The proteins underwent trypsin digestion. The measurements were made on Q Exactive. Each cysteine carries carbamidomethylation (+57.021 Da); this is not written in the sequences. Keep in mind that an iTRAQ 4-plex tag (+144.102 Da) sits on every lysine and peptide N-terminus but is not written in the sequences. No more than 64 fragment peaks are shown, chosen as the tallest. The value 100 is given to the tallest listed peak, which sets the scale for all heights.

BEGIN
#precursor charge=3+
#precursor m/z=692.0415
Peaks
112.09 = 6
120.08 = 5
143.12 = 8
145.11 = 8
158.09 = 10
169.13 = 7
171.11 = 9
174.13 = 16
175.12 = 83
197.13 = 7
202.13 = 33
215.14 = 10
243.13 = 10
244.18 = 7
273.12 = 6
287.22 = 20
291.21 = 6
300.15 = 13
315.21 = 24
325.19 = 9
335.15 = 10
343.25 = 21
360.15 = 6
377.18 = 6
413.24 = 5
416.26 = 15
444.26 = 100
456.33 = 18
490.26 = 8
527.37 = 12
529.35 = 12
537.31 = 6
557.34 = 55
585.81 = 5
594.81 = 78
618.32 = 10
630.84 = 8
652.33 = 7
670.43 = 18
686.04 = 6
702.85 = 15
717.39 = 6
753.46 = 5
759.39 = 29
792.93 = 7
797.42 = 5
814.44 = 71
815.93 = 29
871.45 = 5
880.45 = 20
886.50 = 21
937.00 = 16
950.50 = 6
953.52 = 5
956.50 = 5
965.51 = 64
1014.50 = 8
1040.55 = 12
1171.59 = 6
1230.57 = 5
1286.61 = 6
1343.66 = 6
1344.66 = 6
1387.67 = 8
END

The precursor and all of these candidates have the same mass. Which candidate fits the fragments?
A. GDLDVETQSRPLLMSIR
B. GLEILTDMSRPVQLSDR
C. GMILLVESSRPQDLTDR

The answer is B. Matched ions (b and y): 4 for A, 22 for B and 5 for C.

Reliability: confident
Annotation: 175.12 y1, 377.18 y3, 490.26 y4, 618.32 y5, 717.39 y6, 814.44 y7, 594.81 y10^2, 652.33 y11^2, 702.85 y12^2, 759.39 y13^2, 815.93 y14^2, 880.45 y15^2, 937.00 y16^2, 202.13 b1, 315.21 b2, 444.26 b3, 557.34 b4, 670.43 b5, 886.50 b7, 630.84 b10^2, 792.93 b13^2, 950.50 b16^2, 158.09 y1-NH3, 273.12 y2-NH3, 360.15 y3-NH3, 797.42 y7-NH3, 953.52 y8-NH3, 1040.55 y9-NH3, 1171.59 y10-NH3, 585.81 y10-H2O^2, 1286.61 y11-NH3, 1387.67 y12-NH3, 871.45 y15-H2O^2, 753.46 b6-H2O, 174.13 a1, 287.22 a2, 416.26 a3, 529.35 a4, 686.04 parent-H2O^3, 169.13 int PV-CO, 197.13 int PV, 215.14 int LT, 243.13 int LE, 325.19 int PVQ, 112.09 immonium R-NH3, 145.11 whole tag